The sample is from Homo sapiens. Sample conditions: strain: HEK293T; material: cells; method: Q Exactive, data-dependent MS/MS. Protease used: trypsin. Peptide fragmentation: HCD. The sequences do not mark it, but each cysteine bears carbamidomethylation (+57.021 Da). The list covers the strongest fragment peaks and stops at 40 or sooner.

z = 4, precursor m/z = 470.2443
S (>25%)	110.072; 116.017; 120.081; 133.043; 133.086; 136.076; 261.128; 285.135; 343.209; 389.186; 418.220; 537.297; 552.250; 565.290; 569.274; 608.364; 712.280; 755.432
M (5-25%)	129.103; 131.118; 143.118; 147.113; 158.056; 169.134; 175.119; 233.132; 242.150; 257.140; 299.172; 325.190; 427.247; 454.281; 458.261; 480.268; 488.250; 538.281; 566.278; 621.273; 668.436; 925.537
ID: M[Oxidation]LQYCLQGLFHPARK
Chance of being right: 0.99
Formula: C84H132N24O21S2
Calculated monoisotopic mass: 1876.9440 Da
Cleavages seen: 8 of 14
Protein match: Splicing factor 3B subunit 1 (SF3B1, O75533)
Protein's organism: Homo sapiens
Measured neutral mass: 1876.948 Da
Peak assignments:
110.07  immonium H
120.08  immonium F
129.10  y1-H2O
133.04  immonium C(cam)
136.08  immonium Y
147.11  y1
233.13  a2
242.15  int(LQ)
257.14  int(FH-CO)
261.13  b2
285.14  int(FH)
299.17  int(LQG)
325.19  b3-CH4SO
389.19  b3
454.28  y4-NH3
488.25  b4-CH4SO
552.25  b4
608.36  y5
712.28  b5
755.43  y6
925.54  y8